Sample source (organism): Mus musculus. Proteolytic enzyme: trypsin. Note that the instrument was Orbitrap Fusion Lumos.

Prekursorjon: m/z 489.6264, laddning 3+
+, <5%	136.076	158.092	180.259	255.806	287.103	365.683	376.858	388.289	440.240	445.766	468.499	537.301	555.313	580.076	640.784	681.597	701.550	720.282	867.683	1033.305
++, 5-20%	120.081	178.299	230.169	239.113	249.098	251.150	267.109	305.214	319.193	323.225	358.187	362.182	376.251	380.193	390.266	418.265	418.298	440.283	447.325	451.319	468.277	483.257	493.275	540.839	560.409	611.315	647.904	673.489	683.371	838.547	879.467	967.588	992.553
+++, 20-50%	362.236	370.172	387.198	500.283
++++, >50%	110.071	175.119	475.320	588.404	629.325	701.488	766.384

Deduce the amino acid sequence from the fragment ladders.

The precursor ion (m/z 489.6264, charge 3+) has a neutral mass of 1465.857 Da.

Starting from water plus a proton (19.018), the y series reads from the C-terminus:
y1 175.119: +156.101 = R
y3 387.198: +212.079 = a mass that would fit D + P
y4 500.283: +113.085 = L/I
y5 629.325: +129.042 = E
y6 766.384: +137.059 = H
y7 879.467: +113.083 = L/I
y8 992.553: +113.086 = L/I
Subtracting the last y ion from MH+: 474.31 = a mass that would fit A + V, or G + L/I, after taking off the terminal +304.21

b series from the N-terminal end, starting value H+ (1.007):
b1 362.236: +361.229 = G with the terminal +304.21
b2 475.320: +113.084 = L/I
b3 588.404: +113.084 = L/I
b4 701.488: +113.084 = L/I
b5 838.547: +137.059 = H
b6 967.588: +129.041 = E

Together the steps give (tmtpro)-GLLLHEL[gap 212.079]R, with each open stretch written as its mass. L = Leu or Ile.

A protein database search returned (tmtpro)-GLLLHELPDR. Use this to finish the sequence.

Gap 212.079 -> PD (212.080)
Its calculated mass is 1465.858 Da, and the precursor gives 1465.857.

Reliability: 99%
Matched peaks: 110.071 imm(H); 158.092 y1-NH3; 175.119 y1; 239.113 HE-CO internal; 249.098 HE-H2O internal; 251.150 LH internal; 267.109 HE internal; 305.214 intact tag; 362.182 LHE-H2O internal; 362.236 b1; 370.172 y3-NH3; 380.193 LHE internal; 387.198 y3; 440.240 y7^2; 447.325 a2; 475.320 b2; 483.257 y4-NH3; 493.275 LLHE internal; 500.283 y4; 540.839 b7^2; 560.409 a3; 588.404 b3; 611.315 y5-H2O; 629.325 y5; 673.489 a4; 701.488 b4; 766.384 y6; 838.547 b5; 879.467 y7; 967.588 b6; 992.553 y8